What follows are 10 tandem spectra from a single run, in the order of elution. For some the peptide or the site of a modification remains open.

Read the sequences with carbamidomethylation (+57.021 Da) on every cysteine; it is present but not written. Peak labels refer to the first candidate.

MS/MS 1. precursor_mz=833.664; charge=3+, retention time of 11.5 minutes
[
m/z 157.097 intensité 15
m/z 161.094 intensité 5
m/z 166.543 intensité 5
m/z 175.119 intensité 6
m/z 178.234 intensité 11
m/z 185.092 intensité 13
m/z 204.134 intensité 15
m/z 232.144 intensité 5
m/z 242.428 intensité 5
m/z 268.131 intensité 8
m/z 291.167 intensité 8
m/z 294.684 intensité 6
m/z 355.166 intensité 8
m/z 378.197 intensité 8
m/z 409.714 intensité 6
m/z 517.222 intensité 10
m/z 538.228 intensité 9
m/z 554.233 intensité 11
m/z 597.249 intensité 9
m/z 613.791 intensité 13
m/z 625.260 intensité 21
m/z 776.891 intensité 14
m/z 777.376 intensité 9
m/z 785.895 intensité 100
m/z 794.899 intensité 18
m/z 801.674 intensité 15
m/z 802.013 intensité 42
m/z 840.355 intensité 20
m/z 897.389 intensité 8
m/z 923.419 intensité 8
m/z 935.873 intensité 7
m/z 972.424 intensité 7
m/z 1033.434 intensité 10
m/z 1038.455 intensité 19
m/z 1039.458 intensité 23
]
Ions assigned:
m/z 204.13: y2
m/z 291.17: y3
m/z 378.20: y4
m/z 538.23: y5
m/z 840.36: y8
m/z 1038.46: y10
m/z 185.09: b2
m/z 625.26: b6
m/z 554.23: y11-H3PO4²⁺
m/z 268.13: b3-H2O
m/z 355.17: b4-H2O
m/z 157.10: a2
m/z 1039.46: y10 M+1
First choice: SPTSDHVNGHCTS[+79.9663]PTSQSCSSGK as its M+1 isotope (0.60) / SPTS[+79.9663]DHVNGHCTSPTSQSCSSGK as its M+1 isotope (0.10) / SPT[+79.9663]SDHVNGHCTSPTSQSCSSGK as its M+1 isotope (0.10) / SPTSDHVNGHCT[+79.9663]SPTSQSCSSGK as its M+1 isotope (0.05) / other (0.15)
Protein match: Syntaxin-binding protein 5-like (Stxbp5l, Q5DQR4) | Measured neutral mass: 2497.970 Da (M+1 peak)

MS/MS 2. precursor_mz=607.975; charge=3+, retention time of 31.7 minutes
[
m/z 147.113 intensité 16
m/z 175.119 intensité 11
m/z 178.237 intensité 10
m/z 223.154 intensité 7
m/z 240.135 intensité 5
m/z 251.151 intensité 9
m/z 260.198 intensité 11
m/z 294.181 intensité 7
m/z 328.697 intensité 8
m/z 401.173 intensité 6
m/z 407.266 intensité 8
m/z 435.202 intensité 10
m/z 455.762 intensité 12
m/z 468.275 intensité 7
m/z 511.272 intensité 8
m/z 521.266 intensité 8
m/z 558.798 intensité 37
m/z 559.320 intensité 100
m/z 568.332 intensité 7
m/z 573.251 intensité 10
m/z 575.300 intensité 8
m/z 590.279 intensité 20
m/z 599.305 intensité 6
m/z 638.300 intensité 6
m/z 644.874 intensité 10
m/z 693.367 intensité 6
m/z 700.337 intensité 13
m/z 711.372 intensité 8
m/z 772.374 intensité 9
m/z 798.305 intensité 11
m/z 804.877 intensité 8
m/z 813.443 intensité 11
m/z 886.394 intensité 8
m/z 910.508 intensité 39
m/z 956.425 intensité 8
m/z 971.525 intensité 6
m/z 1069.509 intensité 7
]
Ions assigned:
m/z 147.11: y1
m/z 813.44: y7
m/z 910.51: y8
m/z 455.76: y8²⁺
m/z 644.87: y12²⁺
m/z 251.15: b2
m/z 798.31: b7
m/z 435.20: b4-H3PO4
m/z 700.34: b7-H3PO4
m/z 223.15: a2
First choice: HLDS[+79.9663]PPAIPPRQPTSK as its M+1 isotope (0.90)
Monoisotopic mass: 1819.8982 Da | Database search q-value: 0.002 | Protein match: Son of sevenless homolog 1 (Sos1, Q62245) | Measured neutral mass: 1820.903 Da (M+1 peak)

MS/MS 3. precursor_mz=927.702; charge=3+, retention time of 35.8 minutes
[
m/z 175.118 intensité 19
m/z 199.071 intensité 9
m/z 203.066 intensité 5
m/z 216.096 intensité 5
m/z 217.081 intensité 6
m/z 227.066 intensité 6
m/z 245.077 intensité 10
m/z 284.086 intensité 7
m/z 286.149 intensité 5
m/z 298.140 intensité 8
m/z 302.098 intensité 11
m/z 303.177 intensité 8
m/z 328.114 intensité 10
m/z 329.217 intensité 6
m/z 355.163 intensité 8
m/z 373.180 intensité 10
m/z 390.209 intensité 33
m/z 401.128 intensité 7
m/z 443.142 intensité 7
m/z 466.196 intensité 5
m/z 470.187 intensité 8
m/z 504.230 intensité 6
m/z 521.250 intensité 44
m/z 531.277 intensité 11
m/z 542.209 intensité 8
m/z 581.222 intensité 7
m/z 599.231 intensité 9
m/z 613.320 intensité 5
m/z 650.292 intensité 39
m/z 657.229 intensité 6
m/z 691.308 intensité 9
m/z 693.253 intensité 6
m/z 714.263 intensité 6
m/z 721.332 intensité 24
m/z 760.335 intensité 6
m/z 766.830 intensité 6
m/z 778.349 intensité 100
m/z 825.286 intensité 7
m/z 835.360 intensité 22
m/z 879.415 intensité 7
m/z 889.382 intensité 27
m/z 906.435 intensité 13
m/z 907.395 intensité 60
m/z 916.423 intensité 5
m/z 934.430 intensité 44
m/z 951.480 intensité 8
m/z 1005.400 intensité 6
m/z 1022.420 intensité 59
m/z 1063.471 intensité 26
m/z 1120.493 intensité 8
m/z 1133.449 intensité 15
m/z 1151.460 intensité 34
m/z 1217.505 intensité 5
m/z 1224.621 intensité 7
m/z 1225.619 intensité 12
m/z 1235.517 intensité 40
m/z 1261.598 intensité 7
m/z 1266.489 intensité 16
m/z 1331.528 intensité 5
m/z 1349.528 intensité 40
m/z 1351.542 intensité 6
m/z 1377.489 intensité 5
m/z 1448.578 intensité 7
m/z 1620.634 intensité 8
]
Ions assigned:
m/z 175.12: y1
m/z 303.18: y2
m/z 390.21: y3
m/z 521.25: y4
m/z 650.29: y5
m/z 721.33: y6
m/z 778.35: y7
m/z 907.40: y8
m/z 1022.42: y9
m/z 1151.46: y10
m/z 1266.49: y11
m/z 329.22: b3
m/z 531.28: b5
m/z 691.31: b6
m/z 286.15: y2-NH3
m/z 373.18: y3-NH3
m/z 889.38: y8-H2O
m/z 1005.40: y9-NH3
m/z 1133.45: y10-H2O
m/z 1349.53: y12-H2O
m/z 1620.63: y15-H2O
m/z 760.34: b7-H3PO4
m/z 916.42: b9-H3PO4
m/z 1217.51: b12-H3PO4
m/z 766.83: b15-H3PO4²⁺
m/z 199.07: internal-TD-H2O
m/z 203.07: internal-SN[+0.9840]
m/z 216.10: internal-SQ
m/z 217.08: internal-TD
m/z 227.07: internal-DE-H2O
m/z 245.08: internal-DE
m/z 284.09: internal-EGD-H2O
m/z 302.10: internal-EGD
First choice: KLSSN[+0.9840]CS[+79.9663]GVEGDVTDEDEGAEMSQR (0.90)
Monoisotopic mass: 2780.0790 Da | Protein match: Inactive phospholipase C-like protein 2 (Plcl2, Q8K394) | Measured neutral mass: 2780.084 Da

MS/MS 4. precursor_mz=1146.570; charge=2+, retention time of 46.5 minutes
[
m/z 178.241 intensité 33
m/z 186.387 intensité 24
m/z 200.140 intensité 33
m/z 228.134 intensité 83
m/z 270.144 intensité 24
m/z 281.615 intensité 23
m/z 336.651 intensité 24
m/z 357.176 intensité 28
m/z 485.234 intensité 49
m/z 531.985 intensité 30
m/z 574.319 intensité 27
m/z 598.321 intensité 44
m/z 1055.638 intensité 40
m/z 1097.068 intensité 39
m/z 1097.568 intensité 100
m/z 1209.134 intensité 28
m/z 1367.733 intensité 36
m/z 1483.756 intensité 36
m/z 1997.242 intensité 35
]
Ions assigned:
m/z 574.32: y5
m/z 228.13: b2
m/z 357.18: b3
m/z 485.23: b4
m/z 598.32: b5
m/z 1367.73: y13-H3PO4
m/z 200.14: a2
m/z 1097.07: precursor-H3PO4²⁺
m/z 1097.57: precursor-H3PO4²⁺ M+1
First choice: NLEQILN[+0.9840]GGES[+79.9663]PKQKGQEIK as its M+1 isotope (0.90)
Monoisotopic mass: 2290.1206 Da | Protein match: Striatin-3 (Strn3, Q9ERG2) | Measured neutral mass: 2291.125 Da (M+1 peak)

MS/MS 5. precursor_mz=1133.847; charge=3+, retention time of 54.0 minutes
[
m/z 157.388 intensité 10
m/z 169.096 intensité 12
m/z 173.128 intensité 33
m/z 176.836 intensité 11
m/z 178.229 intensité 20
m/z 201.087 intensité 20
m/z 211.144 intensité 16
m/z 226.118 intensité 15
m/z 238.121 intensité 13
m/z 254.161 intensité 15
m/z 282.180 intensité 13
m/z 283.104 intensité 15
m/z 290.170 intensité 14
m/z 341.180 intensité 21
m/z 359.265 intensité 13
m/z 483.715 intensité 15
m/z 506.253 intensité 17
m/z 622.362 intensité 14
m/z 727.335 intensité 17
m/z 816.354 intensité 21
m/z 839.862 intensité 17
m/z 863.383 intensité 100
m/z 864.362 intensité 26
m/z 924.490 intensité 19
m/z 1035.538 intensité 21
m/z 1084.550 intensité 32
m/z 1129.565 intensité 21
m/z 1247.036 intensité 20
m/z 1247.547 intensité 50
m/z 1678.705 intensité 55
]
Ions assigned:
m/z 506.25: y4
m/z 863.38: y7
m/z 1678.71: y15
m/z 839.86: y15²⁺
m/z 1247.04: y24²⁺
m/z 341.18: b4-H3PO4
m/z 622.36: b7-H3PO4
m/z 173.13: a2
m/z 211.14: internal-PI
m/z 282.18: internal-PIA
m/z 1247.55: y24²⁺ M+1
First choice: TVGT[+79.9663]PIASVPGSTNTGTVPGSEKDSDPMETEEK as its M+1 isotope (0.35) / T[+79.9663]VGTPIASVPGSTNTGTVPGSEKDSDPMETEEK as its M+1 isotope (0.10) / T[+79.9663]VGTPIASVPGSTN[+0.9840]TGTVPGSEKDSDPMETEEK (0.10) / other (0.45)
Measured neutral mass: 3398.519 Da (M+1 peak)

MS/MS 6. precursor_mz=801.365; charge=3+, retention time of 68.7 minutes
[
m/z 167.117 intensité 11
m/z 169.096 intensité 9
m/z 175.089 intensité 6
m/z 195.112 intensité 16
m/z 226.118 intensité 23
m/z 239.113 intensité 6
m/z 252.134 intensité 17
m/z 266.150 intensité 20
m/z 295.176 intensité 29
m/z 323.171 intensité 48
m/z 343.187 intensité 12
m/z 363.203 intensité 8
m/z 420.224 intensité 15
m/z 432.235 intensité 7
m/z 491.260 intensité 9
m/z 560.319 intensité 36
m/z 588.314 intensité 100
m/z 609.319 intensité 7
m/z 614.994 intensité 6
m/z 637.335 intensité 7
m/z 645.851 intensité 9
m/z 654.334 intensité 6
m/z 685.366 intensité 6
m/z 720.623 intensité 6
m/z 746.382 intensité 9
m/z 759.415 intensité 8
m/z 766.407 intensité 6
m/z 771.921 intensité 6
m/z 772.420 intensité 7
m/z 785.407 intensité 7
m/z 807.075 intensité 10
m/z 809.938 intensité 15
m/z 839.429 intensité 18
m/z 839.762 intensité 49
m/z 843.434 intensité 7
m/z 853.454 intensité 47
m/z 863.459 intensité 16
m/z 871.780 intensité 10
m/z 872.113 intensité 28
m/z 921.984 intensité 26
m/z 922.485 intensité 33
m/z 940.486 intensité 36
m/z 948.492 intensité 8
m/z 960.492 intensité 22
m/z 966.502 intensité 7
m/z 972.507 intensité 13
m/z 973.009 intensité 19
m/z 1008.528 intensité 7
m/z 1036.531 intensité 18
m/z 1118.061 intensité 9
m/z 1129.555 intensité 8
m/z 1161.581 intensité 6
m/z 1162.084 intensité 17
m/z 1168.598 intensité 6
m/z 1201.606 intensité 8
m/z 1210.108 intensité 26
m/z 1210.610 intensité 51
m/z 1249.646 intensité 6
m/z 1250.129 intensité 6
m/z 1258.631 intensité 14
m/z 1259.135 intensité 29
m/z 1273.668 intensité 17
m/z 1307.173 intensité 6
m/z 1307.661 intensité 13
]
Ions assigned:
m/z 766.41: y7
m/z 863.46: y8
m/z 432.24: y8²⁺
m/z 363.20: y3-H2O
m/z 609.32: y12-H3PO4²⁺
m/z 175.09: a2
First choice: AMFDYDKSKDS[+79.9663]GLPSQGLSFK as its M+1 isotope (0.25) / AMFDY[+79.9663]DKSKDSGLPSQGLSFK as its M+1 isotope (0.15) / AMFDYDKS[+79.9663]KDSGLPSQGLSFK as its M+1 isotope (0.10) / other (0.50)
Measured neutral mass: 2401.073 Da (M+1 peak)

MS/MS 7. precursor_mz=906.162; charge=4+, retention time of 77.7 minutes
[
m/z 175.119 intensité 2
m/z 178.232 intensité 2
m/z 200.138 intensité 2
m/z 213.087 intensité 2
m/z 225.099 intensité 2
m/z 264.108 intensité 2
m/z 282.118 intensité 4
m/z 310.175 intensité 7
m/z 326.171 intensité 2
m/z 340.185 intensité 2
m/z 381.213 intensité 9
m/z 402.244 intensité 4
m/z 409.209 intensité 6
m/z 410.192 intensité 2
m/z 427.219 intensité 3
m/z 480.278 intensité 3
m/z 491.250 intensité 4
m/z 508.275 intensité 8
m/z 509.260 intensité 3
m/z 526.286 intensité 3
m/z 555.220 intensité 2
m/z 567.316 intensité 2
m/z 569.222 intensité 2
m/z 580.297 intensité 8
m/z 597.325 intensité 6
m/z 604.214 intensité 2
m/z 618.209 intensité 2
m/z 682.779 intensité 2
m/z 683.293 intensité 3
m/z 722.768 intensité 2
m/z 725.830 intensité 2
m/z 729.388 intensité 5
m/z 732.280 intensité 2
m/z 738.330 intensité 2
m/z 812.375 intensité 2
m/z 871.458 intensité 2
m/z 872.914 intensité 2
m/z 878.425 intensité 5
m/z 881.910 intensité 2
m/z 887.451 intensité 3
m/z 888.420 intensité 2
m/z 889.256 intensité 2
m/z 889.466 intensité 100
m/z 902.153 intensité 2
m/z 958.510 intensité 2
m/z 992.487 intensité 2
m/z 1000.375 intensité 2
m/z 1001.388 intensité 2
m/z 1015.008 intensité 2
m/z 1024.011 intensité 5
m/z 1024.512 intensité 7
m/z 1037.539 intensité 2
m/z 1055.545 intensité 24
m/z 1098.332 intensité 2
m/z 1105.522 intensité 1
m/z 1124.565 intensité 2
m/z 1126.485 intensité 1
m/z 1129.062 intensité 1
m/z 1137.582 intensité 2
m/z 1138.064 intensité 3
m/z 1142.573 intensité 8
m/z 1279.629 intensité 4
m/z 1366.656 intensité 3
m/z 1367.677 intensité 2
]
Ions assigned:
m/z 175.12: y1
m/z 402.24: y4
m/z 729.39: y7
m/z 887.45: y9
m/z 958.51: y10
m/z 1055.55: y11
m/z 1142.57: y12
m/z 1279.63: y13
m/z 427.22: y13³⁺
m/z 1366.66: y14
m/z 1024.01: y20²⁺
m/z 1137.58: y22²⁺
m/z 282.12: b3
m/z 1098.33: b11
m/z 618.21: b12²⁺
m/z 1037.54: y11-H2O
m/z 1124.57: y12-H2O
m/z 1015.01: y20-H2O²⁺
m/z 1129.06: y22-NH3²⁺
m/z 264.11: b3-H2O
m/z 1000.38: b11-H3PO4
m/z 569.22: b12-H3PO4²⁺
m/z 682.78: b14-H3PO4²⁺
m/z 722.77: b14-H2O²⁺
m/z 326.17: internal-LPD
m/z 1024.51: y20²⁺ M+1
First choice: SGHS[+79.9663]DSN[+0.9840]GFAGHINLPDLVQQSHSPAGTPTEGLGR (0.90)
Monoisotopic mass: 3620.6281 Da | Protein match: Traf2 and NCK-interacting protein kinase (Tnik, P83510) | Measured neutral mass: 3620.619 Da

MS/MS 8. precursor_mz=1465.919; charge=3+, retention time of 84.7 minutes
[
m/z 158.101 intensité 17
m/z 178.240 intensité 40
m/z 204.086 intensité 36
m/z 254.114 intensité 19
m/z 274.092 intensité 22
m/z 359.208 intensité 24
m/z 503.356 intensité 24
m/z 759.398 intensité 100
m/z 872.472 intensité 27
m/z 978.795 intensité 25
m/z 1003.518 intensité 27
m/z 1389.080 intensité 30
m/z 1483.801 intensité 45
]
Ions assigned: none
First choice: no reliable match
Measured neutral mass: 4394.735 Da

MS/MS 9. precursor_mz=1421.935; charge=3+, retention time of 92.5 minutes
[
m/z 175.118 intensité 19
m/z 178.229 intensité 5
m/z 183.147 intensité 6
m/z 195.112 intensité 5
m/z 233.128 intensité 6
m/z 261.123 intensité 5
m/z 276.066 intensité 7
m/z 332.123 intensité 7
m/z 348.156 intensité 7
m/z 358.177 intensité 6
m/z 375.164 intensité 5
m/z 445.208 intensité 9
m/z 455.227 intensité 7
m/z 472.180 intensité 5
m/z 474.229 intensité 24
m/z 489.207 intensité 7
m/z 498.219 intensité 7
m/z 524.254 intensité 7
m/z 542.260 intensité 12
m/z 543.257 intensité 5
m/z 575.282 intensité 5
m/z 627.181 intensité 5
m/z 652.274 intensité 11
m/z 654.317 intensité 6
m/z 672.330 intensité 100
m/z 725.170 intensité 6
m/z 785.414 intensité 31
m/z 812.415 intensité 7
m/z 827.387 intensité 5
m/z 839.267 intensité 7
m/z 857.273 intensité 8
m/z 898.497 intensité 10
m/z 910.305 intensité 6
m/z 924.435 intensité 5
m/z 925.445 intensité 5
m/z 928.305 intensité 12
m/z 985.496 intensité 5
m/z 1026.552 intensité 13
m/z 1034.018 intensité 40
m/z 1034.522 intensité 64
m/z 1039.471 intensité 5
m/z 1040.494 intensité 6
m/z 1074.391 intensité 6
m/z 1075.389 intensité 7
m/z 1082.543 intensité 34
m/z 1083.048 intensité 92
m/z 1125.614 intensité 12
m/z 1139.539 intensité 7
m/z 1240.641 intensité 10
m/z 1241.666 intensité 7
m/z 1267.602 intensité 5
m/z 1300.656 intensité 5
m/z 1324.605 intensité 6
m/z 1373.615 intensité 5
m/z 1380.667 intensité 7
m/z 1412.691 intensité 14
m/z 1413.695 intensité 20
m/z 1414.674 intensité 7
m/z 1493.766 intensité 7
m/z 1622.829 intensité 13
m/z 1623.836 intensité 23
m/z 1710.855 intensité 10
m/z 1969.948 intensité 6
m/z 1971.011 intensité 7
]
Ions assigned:
m/z 175.12: y1
m/z 474.23: y4
m/z 575.28: y5
m/z 672.33: y6
m/z 785.41: y7
m/z 898.50: y8
m/z 1026.55: y9
m/z 1125.61: y10
m/z 1240.64: y11
m/z 1412.69: y13
m/z 1622.83: y15
m/z 1969.95: y18
m/z 985.50: y18²⁺
m/z 1034.02: y19²⁺
m/z 1082.54: y20²⁺
m/z 276.07: b2
m/z 1074.39: b8
m/z 654.32: y6-H2O
m/z 195.11: internal-PP
m/z 233.13: internal-PY-CO
m/z 261.12: internal-PY
m/z 348.16: internal-PYS
m/z 358.18: internal-PPY
m/z 375.16: internal-PYN
m/z 445.21: internal-PPYS
m/z 455.23: internal-PPPY
m/z 489.21: internal-PYNN
m/z 498.22: internal-PIGDD
m/z 542.26: internal-PPPYS
m/z 652.27: internal-PYNNY
m/z 1034.52: y19²⁺ M+1
m/z 1075.39: b8 M+1
m/z 1083.05: y20²⁺ M+1
m/z 1413.70: y13 M+1
m/z 1623.84: y15 M+1
First choice: DCFPYNNYPDS[+79.9663]DDDTEAPPPYSPIGDDVQLLPTPSDR as its M+1 isotope (0.55) / DCFPYNNYPDSDDDT[+79.9663]EAPPPYSPIGDDVQLLPTPSDR as its M+1 isotope (0.25) / other (0.20)
Measured neutral mass: 4262.783 Da (M+1 peak)

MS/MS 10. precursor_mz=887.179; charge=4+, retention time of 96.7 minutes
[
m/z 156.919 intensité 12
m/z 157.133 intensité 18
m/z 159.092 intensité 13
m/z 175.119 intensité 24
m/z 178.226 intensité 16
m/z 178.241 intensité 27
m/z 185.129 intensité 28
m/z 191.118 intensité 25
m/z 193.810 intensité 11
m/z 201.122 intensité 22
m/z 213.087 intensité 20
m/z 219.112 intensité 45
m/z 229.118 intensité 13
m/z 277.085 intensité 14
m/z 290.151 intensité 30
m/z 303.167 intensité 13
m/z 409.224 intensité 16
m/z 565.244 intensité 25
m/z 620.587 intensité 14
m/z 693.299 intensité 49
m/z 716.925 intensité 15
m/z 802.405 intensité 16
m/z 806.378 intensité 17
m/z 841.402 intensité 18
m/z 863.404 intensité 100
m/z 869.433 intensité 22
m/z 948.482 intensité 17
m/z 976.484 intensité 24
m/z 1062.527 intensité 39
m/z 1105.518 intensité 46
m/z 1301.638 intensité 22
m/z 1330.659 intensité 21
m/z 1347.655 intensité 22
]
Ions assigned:
m/z 175.12: y1
m/z 565.24: y4
m/z 693.30: y5
m/z 806.38: y6
m/z 863.40: y7
m/z 976.48: y8
m/z 1105.52: y9
m/z 185.13: b2
m/z 1347.66: y11-H2O
m/z 157.13: a2
m/z 201.12: internal-VT
m/z 229.12: internal-EV
m/z 277.09: internal-M[+15.9949]E
First choice: LALEETGTEVKEDVVTACYALM[+15.9949]ELGIQECTR as its M+1 isotope (0.90)
Monoisotopic mass: 3543.6783 Da | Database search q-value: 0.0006 | Protein match: Neurochondrin (Ncdn, Q9Z0E0) | Measured neutral mass: 3544.687 Da (M+1 peak)

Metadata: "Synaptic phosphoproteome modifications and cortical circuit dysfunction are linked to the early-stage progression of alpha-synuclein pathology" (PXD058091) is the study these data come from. The sample derives from Mus musculus. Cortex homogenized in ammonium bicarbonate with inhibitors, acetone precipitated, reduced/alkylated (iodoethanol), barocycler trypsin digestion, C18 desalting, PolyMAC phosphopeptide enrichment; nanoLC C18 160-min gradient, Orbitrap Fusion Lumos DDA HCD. The sample: strain: C57; material: sensorimotor cortex homogenate; treatment: alpha-synuclein preformed fibrils; time: 3 months post-injection; extract: phosphopeptide enrichment (PolyMAC). Digestion protease: trypsin. Setup: Orbitrap Fusion Lumos, HCD.